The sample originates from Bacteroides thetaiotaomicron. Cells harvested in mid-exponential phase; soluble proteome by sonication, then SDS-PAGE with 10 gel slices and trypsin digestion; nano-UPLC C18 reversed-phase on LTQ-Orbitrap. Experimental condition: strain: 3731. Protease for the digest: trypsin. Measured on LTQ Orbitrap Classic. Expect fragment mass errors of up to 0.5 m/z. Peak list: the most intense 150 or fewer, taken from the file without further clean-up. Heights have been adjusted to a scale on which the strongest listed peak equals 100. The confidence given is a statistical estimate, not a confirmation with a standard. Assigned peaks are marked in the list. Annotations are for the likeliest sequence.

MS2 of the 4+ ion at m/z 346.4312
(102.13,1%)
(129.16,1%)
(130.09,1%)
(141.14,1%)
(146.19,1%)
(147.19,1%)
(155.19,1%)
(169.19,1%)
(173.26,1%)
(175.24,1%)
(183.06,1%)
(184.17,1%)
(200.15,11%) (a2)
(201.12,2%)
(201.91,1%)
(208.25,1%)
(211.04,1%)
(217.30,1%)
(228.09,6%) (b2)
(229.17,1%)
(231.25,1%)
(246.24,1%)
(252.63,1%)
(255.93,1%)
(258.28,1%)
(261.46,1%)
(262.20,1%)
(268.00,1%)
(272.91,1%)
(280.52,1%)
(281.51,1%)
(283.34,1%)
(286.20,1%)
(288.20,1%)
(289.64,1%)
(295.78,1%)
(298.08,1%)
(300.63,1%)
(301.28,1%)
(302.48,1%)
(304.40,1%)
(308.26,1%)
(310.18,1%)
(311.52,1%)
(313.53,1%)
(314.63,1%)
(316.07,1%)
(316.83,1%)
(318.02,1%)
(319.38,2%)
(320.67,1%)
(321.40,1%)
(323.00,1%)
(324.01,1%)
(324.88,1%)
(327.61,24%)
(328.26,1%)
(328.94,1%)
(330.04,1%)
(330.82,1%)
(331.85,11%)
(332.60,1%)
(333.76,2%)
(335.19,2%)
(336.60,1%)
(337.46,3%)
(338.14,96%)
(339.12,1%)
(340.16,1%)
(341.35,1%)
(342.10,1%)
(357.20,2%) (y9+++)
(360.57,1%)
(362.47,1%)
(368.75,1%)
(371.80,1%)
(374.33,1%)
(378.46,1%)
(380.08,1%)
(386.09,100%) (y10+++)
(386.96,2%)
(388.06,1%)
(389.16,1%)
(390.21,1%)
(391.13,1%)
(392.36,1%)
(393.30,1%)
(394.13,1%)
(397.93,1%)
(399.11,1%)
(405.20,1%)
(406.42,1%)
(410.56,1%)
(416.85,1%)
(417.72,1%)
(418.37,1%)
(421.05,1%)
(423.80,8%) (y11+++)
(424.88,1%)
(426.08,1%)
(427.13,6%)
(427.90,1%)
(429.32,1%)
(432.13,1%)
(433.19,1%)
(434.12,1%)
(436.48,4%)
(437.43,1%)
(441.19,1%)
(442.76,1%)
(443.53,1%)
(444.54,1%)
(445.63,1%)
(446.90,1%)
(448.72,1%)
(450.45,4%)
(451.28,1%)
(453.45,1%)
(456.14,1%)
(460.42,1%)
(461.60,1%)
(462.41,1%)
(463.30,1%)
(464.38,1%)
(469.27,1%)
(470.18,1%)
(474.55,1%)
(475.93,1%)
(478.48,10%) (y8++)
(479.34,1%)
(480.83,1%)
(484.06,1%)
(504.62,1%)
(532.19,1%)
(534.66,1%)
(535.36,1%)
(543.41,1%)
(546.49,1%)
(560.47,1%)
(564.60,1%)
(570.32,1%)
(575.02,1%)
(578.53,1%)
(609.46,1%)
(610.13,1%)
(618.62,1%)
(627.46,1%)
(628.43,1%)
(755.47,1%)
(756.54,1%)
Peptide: NISIAEKGHEER
Reliability: fairly high
Mods: none
Calculated monoisotopic mass: 1381.6950 Da
Bonds covered: 4 of 11
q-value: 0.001